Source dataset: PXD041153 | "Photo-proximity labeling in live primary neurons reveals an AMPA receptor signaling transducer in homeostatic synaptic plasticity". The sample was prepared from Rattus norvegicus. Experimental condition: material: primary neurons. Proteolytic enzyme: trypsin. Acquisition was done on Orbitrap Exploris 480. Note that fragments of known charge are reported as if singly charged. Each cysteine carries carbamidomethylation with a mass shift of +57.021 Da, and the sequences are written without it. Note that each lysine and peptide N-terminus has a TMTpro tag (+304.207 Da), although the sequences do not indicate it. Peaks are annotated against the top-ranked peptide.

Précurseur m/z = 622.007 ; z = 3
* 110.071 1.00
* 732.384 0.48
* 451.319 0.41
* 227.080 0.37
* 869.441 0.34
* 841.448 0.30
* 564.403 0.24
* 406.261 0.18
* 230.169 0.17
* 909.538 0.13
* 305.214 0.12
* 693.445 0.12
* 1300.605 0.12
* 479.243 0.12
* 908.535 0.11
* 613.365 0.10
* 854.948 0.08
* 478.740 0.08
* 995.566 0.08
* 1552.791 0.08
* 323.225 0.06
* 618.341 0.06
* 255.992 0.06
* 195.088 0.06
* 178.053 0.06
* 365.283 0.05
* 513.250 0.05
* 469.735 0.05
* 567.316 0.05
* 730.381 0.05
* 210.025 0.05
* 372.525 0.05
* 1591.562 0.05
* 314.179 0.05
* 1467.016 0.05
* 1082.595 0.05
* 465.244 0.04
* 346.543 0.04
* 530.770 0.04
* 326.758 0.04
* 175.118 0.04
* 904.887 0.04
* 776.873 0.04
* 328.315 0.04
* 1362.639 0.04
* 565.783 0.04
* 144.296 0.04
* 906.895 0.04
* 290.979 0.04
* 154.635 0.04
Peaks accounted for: 451.32 -> y1, 564.40 -> y2, 693.45 -> y3, 908.54 -> y5, 995.57 -> y6, 406.26 -> b1, 618.34 -> b3, 732.38 -> b5, 869.44 -> b6, 478.74 -> b7++, 1300.61 -> b10, 469.74 -> b7-H2O++, 513.25 -> b8-H2O++, 841.45 -> a6, 195.09 -> internal GH, 110.07 -> immonium H, 305.21 -> tag ion
Best candidate: TPDGGHSSQEIK (very high, 99%)
Elemental formula: C67[13C]14H132N18[15N]4O27
Calculated mass: 1862.9983 Da
Order taken from the database: P2-D3, S8-Q9